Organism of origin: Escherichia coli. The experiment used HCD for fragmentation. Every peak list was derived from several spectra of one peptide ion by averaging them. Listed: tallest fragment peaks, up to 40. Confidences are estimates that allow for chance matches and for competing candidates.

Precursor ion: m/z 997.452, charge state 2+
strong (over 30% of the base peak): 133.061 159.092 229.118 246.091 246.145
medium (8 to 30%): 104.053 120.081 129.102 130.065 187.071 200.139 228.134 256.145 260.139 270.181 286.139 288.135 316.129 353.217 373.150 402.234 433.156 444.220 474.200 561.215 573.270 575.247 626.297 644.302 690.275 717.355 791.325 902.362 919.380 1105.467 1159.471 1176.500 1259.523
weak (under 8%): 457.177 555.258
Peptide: MNIDTDTQWATWEGVLN (secure, 99%)
Molecular formula: C87H128N22O30S | Theoretical neutral mass: 1992.8887 Da | Cleavages seen: 12 of 16 | Source protein: Fructose-bisphosphate aldolase class 2 (fbaA, P0AB71) | Residues: 286-302 | Species: Escherichia coli
Fragment matches: imm(M) (104.05); y(1)+ (133.06); imm(W) (159.09); EG internal (187.07); y(2)-H2O+ (228.13); y(2)-NH3+ (229.12); b(2)+ (246.09); y(2)+ (246.15); TW-CO internal (260.14); GVL internal (270.18); EGV internal (286.14); TW internal (288.14); WE internal (316.13); WEG internal (373.15); y(4)+ (402.23); DTDT internal (433.16); b(4)-NH3+ (457.18); b(4)+ (474.20); b(5)+ (575.25); b(6)+ (690.28); y(6)+ (717.36); b(7)+ (791.33); b(8)-NH3+ (902.36); b(8)+ (919.38); b(9)+ (1105.47); b(10)-NH3+ (1159.47); b(10)+ (1176.50); b(11)-H2O+ (1259.52)